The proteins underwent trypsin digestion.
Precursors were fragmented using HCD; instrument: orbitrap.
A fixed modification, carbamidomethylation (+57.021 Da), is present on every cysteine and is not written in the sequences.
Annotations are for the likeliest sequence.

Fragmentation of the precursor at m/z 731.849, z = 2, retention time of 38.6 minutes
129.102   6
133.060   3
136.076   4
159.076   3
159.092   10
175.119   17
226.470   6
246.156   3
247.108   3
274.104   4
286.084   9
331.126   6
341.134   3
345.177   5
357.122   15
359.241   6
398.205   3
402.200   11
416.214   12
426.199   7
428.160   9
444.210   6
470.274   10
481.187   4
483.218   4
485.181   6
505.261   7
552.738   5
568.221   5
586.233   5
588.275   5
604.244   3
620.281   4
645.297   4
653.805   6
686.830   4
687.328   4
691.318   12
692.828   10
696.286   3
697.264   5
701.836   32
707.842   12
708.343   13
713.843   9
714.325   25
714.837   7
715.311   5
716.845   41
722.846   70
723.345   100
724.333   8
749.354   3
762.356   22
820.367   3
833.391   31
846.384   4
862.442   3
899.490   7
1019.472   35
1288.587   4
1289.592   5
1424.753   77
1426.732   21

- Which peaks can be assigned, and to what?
  175.119 → y1 +R
246.156 → y2 +A
505.261 → y4 +QM
620.281 → y5 +D
691.318 → y6 +A
762.356 → y7 +A
833.391 → y8 +A
1019.472 → y9 +W
159.076 → b2 +TG
274.104 → b3 +D
331.126 → b4 +G
444.210 → b5 +L
426.199 → b5-18
416.214 → a5
722.846 → prec-18(2+)
159.092 → immonium W
723.345 → prec-18(2+) isotope

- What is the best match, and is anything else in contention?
  TGDGLWAAADQMAR (fairly high)

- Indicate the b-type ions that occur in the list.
  b2, b3, b4 and b5.

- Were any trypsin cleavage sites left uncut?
  Missed cleavages: none.